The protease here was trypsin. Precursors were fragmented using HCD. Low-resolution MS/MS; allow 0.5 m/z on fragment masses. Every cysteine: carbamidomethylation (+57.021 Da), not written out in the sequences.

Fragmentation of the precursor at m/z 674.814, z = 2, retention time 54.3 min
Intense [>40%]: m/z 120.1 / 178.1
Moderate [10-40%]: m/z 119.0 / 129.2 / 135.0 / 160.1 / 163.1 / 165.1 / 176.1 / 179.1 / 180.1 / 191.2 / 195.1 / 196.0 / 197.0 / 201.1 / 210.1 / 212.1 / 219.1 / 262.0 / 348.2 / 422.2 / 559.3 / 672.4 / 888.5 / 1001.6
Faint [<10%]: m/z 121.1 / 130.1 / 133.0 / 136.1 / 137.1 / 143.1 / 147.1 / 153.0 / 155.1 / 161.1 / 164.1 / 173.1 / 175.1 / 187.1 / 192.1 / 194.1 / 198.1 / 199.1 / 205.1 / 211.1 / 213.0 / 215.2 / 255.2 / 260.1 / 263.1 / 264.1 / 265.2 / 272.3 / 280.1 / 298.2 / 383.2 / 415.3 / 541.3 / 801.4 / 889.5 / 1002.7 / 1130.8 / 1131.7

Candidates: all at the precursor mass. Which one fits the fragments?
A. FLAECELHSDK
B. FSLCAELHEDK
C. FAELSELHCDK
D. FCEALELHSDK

Answer: C (FAELSELHCDK).

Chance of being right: 99%
Labelled peaks:
129.2 → y1-H2O
147.1 → y1
191.2 → a2
201.1 → b2-H2O
219.1 → b2
348.2 → b3
422.2 → y3
541.3 → y4-H2O
559.3 → y4
672.4 → y5
801.4 → y6
888.5 → y7
889.5 → y7 isotope
1001.6 → y8
1002.7 → y8 isotope